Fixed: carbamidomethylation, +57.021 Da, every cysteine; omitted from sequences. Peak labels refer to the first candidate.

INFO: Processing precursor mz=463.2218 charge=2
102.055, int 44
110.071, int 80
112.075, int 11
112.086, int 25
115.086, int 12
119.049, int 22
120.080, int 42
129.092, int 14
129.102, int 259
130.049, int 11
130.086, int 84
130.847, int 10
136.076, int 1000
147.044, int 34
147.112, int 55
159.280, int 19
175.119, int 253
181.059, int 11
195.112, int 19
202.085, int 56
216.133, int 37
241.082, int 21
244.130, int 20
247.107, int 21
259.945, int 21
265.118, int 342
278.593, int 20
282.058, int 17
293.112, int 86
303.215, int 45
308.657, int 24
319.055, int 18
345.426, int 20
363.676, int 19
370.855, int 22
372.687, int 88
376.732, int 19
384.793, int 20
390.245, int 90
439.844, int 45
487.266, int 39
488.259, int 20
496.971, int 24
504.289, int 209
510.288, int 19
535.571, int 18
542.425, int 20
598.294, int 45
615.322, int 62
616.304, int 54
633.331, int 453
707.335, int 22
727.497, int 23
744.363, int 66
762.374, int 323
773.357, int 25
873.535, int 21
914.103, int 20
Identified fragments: immonium Y at 136.076 | y5 at 633.331 | a2 at 265.118 | y6 at 762.374 | y1 at 175.119 | y4 at 504.289 | y3 at 390.245 | y6-H2O^2 at 372.687 | b2 at 293.112 | y6-H2O at 744.363 | y5-H2O at 615.322 | y5-NH3 at 616.304 | y2 at 303.215 | immonium E at 102.055 | y4-NH3 at 487.266 | SK internal at 216.133 | immonium R-NH3 at 112.086 | y5-NH3^2 at 308.657
Proposed peptides:
- YEENSKR (near certain)
Modified residues: none
Precursor mass error: -1.1 ppm
Observed mass: 924.429 Da
Residues the ladder does not order: none

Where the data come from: Conditions of this sample: run type: standard. Frag. method: HCD. The peptides are synthetic standards.